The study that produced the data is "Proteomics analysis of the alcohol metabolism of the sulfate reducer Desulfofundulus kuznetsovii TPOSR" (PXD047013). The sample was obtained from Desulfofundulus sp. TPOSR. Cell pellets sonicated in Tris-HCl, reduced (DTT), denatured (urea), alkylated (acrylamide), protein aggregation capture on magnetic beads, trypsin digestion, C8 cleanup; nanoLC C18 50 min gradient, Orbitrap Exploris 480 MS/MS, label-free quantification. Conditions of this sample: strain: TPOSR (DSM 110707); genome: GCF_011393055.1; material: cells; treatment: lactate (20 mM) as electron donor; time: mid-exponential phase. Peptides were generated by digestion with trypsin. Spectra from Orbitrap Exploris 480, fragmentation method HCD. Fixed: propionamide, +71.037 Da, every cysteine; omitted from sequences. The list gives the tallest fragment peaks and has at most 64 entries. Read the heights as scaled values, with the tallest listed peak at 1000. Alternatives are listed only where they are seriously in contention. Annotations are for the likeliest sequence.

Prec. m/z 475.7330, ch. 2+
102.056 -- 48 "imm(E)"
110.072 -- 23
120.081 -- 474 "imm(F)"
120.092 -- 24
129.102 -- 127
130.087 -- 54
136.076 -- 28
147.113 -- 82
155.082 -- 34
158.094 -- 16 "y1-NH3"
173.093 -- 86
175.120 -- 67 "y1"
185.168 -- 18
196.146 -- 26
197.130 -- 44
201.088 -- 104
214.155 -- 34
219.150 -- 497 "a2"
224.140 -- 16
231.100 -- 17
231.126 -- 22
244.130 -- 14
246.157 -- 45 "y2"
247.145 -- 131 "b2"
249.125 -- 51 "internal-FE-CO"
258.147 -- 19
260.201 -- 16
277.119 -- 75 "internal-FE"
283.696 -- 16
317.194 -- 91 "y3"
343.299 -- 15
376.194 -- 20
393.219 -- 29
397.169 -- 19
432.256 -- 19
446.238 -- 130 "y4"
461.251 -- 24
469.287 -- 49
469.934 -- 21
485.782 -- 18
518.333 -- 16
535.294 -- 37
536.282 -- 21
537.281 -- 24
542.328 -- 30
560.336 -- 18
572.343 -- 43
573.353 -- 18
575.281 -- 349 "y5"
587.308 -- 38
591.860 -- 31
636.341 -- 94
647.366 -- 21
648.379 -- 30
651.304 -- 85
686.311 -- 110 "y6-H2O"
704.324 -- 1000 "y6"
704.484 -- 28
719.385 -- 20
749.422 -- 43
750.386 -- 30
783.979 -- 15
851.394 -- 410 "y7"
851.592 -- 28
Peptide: VFEEEAAR
ID confidence: 0.99
Monoisotopic mass: 949.4505 Da
Bond coverage: 7 of 7
Protein: GMP synthase [glutamine-hydrolyzing] (guaA, A0A1M6IVY8)
Probable co-eluting peptide: AEITAAM[+15.9949]VK/2 at m/z 475.26, with y1 at 147.113, b2 at 201.088, y3 at 393.219, y5 at 535.294, y6 at 636.341, y7 at 749.422